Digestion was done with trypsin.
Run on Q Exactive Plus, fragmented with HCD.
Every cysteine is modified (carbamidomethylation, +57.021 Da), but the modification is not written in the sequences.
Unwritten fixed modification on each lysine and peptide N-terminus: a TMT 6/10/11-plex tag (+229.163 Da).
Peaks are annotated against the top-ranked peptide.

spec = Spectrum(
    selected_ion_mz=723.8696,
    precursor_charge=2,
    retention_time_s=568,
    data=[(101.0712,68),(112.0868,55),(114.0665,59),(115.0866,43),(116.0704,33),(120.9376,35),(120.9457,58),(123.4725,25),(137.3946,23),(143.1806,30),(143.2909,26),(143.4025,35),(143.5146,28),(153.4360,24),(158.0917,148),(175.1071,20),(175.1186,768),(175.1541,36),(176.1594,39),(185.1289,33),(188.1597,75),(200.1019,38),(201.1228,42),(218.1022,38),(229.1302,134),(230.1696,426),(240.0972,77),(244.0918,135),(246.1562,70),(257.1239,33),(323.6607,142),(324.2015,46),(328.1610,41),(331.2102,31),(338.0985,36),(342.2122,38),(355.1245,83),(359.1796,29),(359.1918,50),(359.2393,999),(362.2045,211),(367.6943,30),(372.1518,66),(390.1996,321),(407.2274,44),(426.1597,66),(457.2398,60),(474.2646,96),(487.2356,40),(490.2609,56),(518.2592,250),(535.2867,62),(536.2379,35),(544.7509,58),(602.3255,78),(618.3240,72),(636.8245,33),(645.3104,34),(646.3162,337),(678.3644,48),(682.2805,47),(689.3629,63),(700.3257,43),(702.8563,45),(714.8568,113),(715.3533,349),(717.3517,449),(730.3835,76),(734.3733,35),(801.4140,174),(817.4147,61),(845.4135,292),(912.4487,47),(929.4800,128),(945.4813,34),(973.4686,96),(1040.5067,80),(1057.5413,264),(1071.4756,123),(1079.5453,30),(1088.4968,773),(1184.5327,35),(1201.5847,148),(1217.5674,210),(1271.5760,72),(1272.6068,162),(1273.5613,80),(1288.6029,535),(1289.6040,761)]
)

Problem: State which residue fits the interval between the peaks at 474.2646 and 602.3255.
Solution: gap=128.0609; residue=glutamine (Q); residue mass=128.0586

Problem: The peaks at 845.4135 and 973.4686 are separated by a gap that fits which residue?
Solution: The gap comes to 128.0551. The residue that fits is glutamine (Q), residue mass 128.0586.

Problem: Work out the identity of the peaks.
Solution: 175.1186 -> y1 +R; 246.1562 -> y2 +A; 359.2393 -> y3 +L; 474.2646 -> y4 +D; 602.3255 -> y5 +Q; 730.3835 -> y6 +Q; 801.4140 -> y7 +A; 929.4800 -> y8 +Q; 1057.5413 -> y9 +Q; 390.1996 -> b1 +C; 518.2592 -> b2 +Q; 646.3162 -> b3 +Q; 717.3517 -> b4 +A; 845.4135 -> b5 +Q; 973.4686 -> b6 +Q; 1088.4968 -> b7 +D; 1201.5847 -> b8 +L; 1272.6068 -> b9 +A; 158.0917 -> y1-NH3; 229.1302 -> y2-NH3; 342.2122 -> y3-NH3; 457.2398 -> y4-NH3; 912.4487 -> y8-NH3; 1040.5067 -> y9-NH3; 700.3257 -> b4-NH3; 1071.4756 -> b7-NH3; 362.2045 -> a1; 490.2609 -> a2; 618.3240 -> a3; 689.3629 -> a4; 817.4147 -> a5; 945.4813 -> a6; 714.8568 -> p-H2O++; 715.3533 -> p-NH3++; 185.1289 -> internal-LA; 200.1019 -> internal-QA; 244.0918 -> internal-QD; 257.1239 -> internal-QQ; 328.1610 -> internal-QQA; 372.1518 -> internal-QQD; 101.0712 -> imm(Q); 112.0868 -> imm(R-NH3); 230.1696 -> tag ion

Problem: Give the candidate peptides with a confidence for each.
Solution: CQQAQQDLAR
Certainty: 99%